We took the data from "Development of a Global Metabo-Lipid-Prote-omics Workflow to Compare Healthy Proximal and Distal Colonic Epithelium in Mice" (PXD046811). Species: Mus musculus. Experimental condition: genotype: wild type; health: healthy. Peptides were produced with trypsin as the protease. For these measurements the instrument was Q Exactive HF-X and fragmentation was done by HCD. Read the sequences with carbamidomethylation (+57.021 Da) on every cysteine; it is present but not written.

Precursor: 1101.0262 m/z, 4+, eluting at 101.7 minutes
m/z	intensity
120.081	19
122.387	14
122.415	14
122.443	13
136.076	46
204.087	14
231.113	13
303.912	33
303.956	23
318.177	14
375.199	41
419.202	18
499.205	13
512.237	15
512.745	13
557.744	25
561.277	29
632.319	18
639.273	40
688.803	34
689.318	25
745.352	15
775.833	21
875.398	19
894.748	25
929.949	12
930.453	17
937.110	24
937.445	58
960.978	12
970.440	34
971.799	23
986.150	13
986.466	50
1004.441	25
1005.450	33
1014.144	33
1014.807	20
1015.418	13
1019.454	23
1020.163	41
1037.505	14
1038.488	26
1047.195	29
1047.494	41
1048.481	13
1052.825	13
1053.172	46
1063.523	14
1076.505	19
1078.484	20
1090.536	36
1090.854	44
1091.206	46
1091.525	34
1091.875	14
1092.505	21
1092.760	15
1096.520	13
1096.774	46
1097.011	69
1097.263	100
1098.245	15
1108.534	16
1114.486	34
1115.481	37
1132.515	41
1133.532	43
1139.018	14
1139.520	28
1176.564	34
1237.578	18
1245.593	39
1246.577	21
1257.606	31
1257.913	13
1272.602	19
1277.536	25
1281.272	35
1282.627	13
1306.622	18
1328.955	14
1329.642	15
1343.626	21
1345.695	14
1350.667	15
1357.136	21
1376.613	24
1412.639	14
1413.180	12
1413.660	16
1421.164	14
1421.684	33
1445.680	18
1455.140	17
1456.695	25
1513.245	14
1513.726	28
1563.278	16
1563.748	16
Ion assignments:
y3 +NGK: 318.177
y4 +G: 375.199
y5 +W: 561.277
y6 +A: 632.319
y8 +NE: 875.398
y9 +E: 1004.441
y10 +Q: 1132.515
y11 +L: 1245.593
y13 +TV: 1445.680
y23++: 1306.622
y24++ +T: 1357.136
y25++ +Q: 1421.164
y26++ +A: 1456.695
y27++ +L: 1513.245
y29+++ +YV: 1096.520
b3 +RFD: 419.202
b8: 1015.418
b9 +V: 1114.486
b9++: 557.744
b10 +Y: 1277.536
b10++: 639.273
b11 +V: 1376.613
b11++: 688.803
b12++ +L: 745.352
b19++: 1139.018
b22++ +PGL: 1272.602
b24+++ +HQ: 937.110
b25+++ +F: 986.150
b27+++ +TV: 1052.825
b28+++ +L: 1090.536
y10-NH3: 1115.481
y25-NH3++: 1412.639
b8-H2O++: 499.205
precursor-NH3++++: 1096.774
imm. F: 120.081
imm. Y: 136.076
b24+++ M+1: 937.445
b19++ M+1: 1139.520
Rank 1: RFDFMGTCVYVLAQTCGNRPGLHQFTVLQENEAWGNGK, probability 99%
Mods: only the fixed ones | Chemical formula: C193H290N56O57S3 | Calculated mass: 4400.0678 Da | Bonds covered: 21 of 37 | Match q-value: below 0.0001 | Source protein: Mucin-2 (Fcgbp, E9Q9C6) | Location: 851-888 | Taxon: Mus musculus | Measured neutral mass: 4400.076 Da | Residues whose order the peaks leave open: R1-D3, F4-C8, C16-R19, P20-L22, H23-Q24, T26-V27, N31-E32, N36-K38